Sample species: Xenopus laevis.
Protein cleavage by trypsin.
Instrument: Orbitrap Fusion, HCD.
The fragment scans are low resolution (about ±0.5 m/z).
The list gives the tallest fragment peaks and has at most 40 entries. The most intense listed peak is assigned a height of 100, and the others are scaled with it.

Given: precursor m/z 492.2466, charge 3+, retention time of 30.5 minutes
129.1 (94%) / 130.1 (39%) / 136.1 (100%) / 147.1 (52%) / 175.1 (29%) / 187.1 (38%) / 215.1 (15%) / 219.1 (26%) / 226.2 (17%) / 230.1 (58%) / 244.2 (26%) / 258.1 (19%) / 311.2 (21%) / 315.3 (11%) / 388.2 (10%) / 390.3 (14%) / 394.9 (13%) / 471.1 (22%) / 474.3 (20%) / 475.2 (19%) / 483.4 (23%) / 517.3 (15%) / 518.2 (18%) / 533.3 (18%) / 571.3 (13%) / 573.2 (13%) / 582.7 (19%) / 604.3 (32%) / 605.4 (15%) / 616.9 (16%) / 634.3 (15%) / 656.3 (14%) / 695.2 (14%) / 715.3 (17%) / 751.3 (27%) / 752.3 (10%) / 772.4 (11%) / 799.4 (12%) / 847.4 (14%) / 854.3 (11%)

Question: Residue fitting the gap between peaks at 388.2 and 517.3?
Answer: Peak-to-peak difference 129.1; matches glutamate (E), residue mass 129.0.

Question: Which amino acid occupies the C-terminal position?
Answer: Residue: lysine (K).

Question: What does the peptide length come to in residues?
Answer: Length: 12 residues.

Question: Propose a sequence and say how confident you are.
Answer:
* YM(+15.99)VADKFSELQK (0.99)

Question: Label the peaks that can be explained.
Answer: 129.1 -> y1-H2O, 136.1 -> imm(Y), 147.1 -> y1, 258.1 -> y2-NH3, 311.2 -> b2, 388.2 -> y3, 517.3 -> y4, 533.3 -> y9 2+, 582.7 -> y10 2+, 604.3 -> y5, 605.4 -> y5 M+1, 751.3 -> y6, 752.3 -> y6 M+1

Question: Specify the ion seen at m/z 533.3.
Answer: m/z 533.3 is due to y9 2+, that is, the last 9 residues (ADKFSELQK), charge 2+.